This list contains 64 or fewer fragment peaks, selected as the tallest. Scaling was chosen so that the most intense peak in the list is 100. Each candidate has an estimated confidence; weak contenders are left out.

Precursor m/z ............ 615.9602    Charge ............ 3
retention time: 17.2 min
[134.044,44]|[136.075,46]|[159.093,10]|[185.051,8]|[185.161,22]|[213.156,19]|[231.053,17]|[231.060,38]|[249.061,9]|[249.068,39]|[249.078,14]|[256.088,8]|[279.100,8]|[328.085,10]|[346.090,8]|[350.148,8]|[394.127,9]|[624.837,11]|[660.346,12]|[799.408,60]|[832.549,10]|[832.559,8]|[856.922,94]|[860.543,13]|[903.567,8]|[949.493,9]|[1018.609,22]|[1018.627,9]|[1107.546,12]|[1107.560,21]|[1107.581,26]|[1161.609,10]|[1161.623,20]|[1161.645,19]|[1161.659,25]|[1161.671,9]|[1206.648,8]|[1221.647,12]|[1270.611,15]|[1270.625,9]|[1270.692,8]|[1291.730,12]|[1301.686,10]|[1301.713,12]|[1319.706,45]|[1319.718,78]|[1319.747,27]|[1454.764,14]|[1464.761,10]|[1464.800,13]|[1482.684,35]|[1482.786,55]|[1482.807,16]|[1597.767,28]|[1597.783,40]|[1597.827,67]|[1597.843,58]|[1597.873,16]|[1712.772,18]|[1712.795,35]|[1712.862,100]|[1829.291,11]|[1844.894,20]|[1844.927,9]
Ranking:
#1 IVLRKSYWDSAYDDD (confidence 0.99)
Mods: none
Chemical formula: C83H120N20O28
Monoisotopic mass: 1844.8581 Da
Error: +0.4 ppm
Bond coverage: 8 of 14
Protein's organism: Homo sapiens
Order taken from the database: I1-V2, L3-Y7, W8-D9
Peak assignments: 134.044 y(1) | 136.075 imm(Y) | 159.093 imm(W) | 185.161 a(2) | 213.156 b(2) | 231.060 y(2)-H2O | 249.068 y(2) | 346.090 y(3)-H2O | 350.148 internal-YW | 624.837 b(10)(2+) | 660.346 b(11)(2+) | 799.408 b(13)(2+) | 856.922 b(14)(2+) | 860.543 b(7) | 1161.645 b(9) | 1301.713 b(11)-H2O | 1319.706 b(11) | 1454.764 a(12) | 1464.761 b(12)-H2O | 1482.786 b(12) | 1597.783 b(13) | 1712.795 b(14)

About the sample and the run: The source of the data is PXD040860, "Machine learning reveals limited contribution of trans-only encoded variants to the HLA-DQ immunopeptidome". The sample derives from Homo sapiens. The sample: run type: fraction series; material: HLA-homozygous B lymphoblastoid cells; medium: RPMI with 15% fetal bovine serum and sodium pyruvate; extract: HLA-DQ-bound peptides (SPVL3 antibody affinity eluate); fraction: RP-HPLC fraction 21. Digestion enzyme: none used. The mass spectrometer was TripleTOF 5600.